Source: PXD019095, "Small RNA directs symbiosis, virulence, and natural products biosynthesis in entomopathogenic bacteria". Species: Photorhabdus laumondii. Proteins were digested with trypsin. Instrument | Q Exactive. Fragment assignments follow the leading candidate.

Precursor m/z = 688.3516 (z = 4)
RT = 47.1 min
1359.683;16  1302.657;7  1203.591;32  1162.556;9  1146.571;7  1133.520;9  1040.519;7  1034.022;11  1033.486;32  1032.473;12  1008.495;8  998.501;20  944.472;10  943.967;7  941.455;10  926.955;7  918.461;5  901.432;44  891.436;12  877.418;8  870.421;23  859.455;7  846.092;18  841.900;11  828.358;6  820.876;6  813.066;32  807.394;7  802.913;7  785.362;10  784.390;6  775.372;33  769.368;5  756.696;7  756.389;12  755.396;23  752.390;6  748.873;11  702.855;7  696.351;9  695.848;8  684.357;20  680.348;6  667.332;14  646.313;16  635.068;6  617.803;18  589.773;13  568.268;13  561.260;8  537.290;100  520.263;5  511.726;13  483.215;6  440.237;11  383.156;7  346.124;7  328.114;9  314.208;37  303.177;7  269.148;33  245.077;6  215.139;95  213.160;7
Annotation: y2 +QR 303.177; y3 +H 440.237; y4 +P 537.290; y4++ 269.148; y5 +F 684.357; y6 +A 755.396; y7 +D 870.421; y8 +Y 1033.486; y9 +I 1146.571; y10 +G 1203.591; y11 +V 1302.657; y12 +G 1359.683; y12++ 680.348; y13++ +H 748.873; y14++ +A 784.390; y17++ +TAF 943.967; y18++ +E 1008.495; y22++ 1162.556; y22+++ 775.372; y23+++ +L 813.066; y24+++ +V 846.092; b2 +TL 215.139; b3 +V 314.208; b14++ 696.351; b17++ +GVG 802.913; b18++ +I 859.455; b20++ +YD 998.501; b21++ +A 1034.022; y4-NH3 520.263; y5-NH3 667.332; int. LV 213.160; y6 iso1 756.389; y17++ iso1 944.472
Best candidate: TLVLGGGHETAFAHGVGIYDAFPHQR, almost certain, 99%
Modified residues: none
Chemical formula: C125H184N36O35
Cleavages seen: 18 of 25
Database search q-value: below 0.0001
Protein's organism: Photorhabdus laumondii
Precursor neutral mass: 2749.377 Da
Residues whose order the peaks leave open: T1-L2, G5-H8, T10-F12, Q25-R26